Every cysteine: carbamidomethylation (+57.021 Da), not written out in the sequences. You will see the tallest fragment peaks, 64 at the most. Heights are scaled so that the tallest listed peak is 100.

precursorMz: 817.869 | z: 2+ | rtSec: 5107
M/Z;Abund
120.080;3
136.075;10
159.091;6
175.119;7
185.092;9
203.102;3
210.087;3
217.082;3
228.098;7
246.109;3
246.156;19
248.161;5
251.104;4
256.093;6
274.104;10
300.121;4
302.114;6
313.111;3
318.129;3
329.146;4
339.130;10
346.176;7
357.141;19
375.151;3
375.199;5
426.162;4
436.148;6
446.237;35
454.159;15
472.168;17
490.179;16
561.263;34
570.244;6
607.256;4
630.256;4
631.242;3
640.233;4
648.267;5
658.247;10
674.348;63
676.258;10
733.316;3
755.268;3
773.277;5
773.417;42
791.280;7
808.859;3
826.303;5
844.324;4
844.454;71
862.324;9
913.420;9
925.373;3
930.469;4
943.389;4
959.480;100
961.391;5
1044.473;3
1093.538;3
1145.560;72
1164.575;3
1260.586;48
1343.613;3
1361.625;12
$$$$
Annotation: 159.09 [imm(W)] | 175.12 [y1] | 185.09 [TT-H2O internal] | 203.10 [TT internal] | 217.08 [TD internal] | 246.11 [a3] | 246.16 [y2] | 256.09 [b3-H2O] | 274.10 [b3] | 300.12 [TTD-H2O internal] | 302.11 [DW internal] | 318.13 [TTD internal] | 357.14 [b4-H2O] | 375.15 [b4] | 375.20 [y3] | 446.24 [y4] | 472.17 [b5-H2O] | 490.18 [b5] | 561.26 [y5] | 648.27 [a6] | 658.25 [b6-H2O] | 674.35 [y6] | 676.26 [b6] | 773.28 [b7-H2O] | 773.42 [y7] | 791.28 [b7] | 808.86 [parent-H2O(2+)] | 844.45 [y8] | 862.32 [b8] | 943.39 [b9-H2O] | 959.48 [y9] | 961.39 [b9] | 1145.56 [y10] | 1260.59 [y11] | 1343.61 [y12-H2O] | 1361.63 [y12]
Peptide call: N[+0.9840]GTTDWDAVIDAEAR
Match confidence: confident
Modifications: deamidation on N1
Calculated mass: 1633.7220 Da
Intensity explained: 82%
Protein: Uncharacterized protein (KIW84_042323, A0A9D4XFB2)
Location: 112-126
Measured neutral mass: 1633.723 Da

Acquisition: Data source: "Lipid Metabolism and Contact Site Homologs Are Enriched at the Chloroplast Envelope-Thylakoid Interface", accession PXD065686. This sample is of Lathyrus oleraceus origin. Sample conditions: material: chloroplast membrane fraction; extract: sucrose gradient membrane fraction, in-gel tryptic digest. Digestion enzyme: trypsin. Mass spectrometer used: Orbitrap Eclipse.